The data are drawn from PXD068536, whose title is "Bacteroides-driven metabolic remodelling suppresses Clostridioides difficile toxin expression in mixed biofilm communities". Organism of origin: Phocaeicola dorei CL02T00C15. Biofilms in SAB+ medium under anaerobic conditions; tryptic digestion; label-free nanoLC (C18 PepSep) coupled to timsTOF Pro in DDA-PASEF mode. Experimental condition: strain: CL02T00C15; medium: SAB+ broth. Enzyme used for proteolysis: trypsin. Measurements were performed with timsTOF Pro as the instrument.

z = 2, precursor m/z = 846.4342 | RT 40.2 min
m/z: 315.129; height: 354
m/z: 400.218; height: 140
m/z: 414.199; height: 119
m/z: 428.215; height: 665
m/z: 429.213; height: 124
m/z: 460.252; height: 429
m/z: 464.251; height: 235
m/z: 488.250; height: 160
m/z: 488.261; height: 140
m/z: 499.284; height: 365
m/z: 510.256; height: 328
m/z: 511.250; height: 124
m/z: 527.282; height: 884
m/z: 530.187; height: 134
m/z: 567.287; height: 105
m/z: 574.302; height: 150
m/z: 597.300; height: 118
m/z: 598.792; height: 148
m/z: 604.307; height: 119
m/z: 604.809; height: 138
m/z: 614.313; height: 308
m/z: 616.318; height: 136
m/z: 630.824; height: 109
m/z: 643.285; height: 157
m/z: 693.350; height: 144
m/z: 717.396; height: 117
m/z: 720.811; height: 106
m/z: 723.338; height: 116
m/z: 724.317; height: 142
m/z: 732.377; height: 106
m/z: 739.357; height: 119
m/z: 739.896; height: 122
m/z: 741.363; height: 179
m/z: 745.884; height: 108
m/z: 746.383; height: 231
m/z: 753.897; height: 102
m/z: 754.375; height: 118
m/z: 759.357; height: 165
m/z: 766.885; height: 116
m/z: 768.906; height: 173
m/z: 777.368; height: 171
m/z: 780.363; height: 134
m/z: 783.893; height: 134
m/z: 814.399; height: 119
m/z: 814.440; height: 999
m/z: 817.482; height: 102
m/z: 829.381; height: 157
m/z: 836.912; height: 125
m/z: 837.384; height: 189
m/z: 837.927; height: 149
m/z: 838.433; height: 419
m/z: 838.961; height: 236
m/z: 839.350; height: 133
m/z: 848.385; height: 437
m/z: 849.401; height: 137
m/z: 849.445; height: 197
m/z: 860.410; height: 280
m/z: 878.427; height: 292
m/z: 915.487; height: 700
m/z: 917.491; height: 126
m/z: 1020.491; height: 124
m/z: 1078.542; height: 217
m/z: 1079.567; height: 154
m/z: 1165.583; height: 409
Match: GQELVSYTPTGVN[Deamidated]GLR, 0.95
Modifications: deamidation on N13 | Molecular formula: C73H118N20O26 | Theoretical neutral mass: 1690.8526 Da | Precursor mass error: +0.7 ppm | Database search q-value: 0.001 | Organism: Phocaeicola dorei | Residues whose order the peaks leave open: G1-Q2, T10-V12, N13-R16
Assigned peaks:
- 814.440: y8
- 527.282: b5
- 915.487: y9
- 428.215: b4
- 460.252: y4
- 1165.583: y11
- 499.284: a5
- 315.129: b3
- 510.256: b5-NH3
- 614.313: b6
- 878.427: b8
- 860.410: b8-H2O
- 1078.542: y10
- 777.368: b7
- 759.357: b7-H2O
- 837.927: prec-NH3 2+
- 400.218: a4
- 717.396: y7
- 753.897: y14 2+